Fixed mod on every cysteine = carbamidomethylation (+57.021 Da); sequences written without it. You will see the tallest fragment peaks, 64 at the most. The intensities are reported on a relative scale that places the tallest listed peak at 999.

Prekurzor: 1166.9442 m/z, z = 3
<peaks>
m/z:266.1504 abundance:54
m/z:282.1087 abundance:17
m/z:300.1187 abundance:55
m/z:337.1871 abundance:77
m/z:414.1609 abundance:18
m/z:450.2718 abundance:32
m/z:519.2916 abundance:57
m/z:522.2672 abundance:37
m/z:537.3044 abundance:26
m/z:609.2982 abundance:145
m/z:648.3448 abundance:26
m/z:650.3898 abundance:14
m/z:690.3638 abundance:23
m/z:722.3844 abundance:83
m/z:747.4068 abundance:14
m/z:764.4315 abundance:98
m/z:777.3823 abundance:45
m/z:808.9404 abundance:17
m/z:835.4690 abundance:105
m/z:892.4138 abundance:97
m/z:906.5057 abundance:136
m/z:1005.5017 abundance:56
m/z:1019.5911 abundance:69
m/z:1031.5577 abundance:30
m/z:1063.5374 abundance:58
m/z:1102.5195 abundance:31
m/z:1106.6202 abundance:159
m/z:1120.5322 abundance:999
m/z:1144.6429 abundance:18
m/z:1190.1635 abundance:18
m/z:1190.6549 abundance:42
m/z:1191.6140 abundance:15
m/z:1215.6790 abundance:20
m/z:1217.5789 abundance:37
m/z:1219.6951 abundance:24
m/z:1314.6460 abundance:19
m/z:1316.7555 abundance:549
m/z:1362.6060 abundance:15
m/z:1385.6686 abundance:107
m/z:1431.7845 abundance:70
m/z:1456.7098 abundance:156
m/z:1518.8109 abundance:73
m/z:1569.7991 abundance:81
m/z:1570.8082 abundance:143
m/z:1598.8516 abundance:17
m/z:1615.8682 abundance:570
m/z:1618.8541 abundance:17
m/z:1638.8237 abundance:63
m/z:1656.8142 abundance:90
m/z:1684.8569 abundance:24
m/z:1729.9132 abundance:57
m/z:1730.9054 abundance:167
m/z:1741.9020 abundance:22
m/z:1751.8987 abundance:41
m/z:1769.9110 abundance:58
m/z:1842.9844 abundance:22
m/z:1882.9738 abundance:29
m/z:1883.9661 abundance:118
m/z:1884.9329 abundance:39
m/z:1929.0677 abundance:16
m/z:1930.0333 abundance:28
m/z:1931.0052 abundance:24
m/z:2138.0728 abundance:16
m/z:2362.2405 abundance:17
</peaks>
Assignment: YRGATVEDLDPPAALSLNPSDPISLALLSAFER, 99%
Formula: C156H248N40O51; Precursor error: +1.9 ppm; Protein match: Cystathionine beta-synthase (SMACR_05178, A0A8S8ZNP7); Neutral mass: 3497.811 Da
Ion assignments:
ion	m/z
b10	1120.5322
y15	1615.8682
y12	1316.7555
y10	1106.6202
b14	1456.7098
y5	609.2982
b15 isotope	1570.8082
y8	906.5057
b18	1883.9661
b13	1385.6686
y7	835.4690
b8	892.4138
b16	1656.8142
y6	722.3844
b15	1569.7991
internal PPAA	337.1871
y14	1518.8109
y13	1431.7845
y9	1019.5911
b16-H2O	1638.8237
b17	1769.9110
y16	1729.9132
b9	1005.5017
internal PSD	300.1187
internal PPA	266.1504
b7	777.3823
y23++ isotope	1190.6549
b17-H2O	1751.8987
y4	522.2672
b11	1217.5789
internal PPAAL	450.2718
b10-H2O	1102.5195
y18	1930.0333
internal PPAALS	537.3044
b6	648.3448
y11	1219.6951
y17	1842.9844
a17	1741.9020
b12	1314.6460
internal NPSD	414.1609
y23++	1190.1635
internal PSD-H2O	282.1087
y15-NH3	1598.8516
y23-NH3	2362.2405
Probable second peptide in the scan: YGQSAGNVGDEGGVAPDIQNPEEALDLITEAIEK/3 at m/z 1167.23, with y6 690.3638, y9 1031.5577, y10 1144.6429, y11 1215.6790, y15 1684.8569

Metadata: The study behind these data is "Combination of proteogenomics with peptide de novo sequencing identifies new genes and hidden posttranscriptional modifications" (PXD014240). The sample was obtained from Sordaria macrospora. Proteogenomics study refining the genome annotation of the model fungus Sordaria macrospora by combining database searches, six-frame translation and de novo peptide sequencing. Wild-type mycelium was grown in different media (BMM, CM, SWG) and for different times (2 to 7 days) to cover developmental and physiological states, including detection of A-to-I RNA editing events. Conditions of this sample: strain: R19027 (wild type); genotype: wild type; genome: PRJNA391581; material: mycelium; time: 7 days; medium: BMM liquid medium; method: trypsin digestion, pH 8. Digested with trypsin.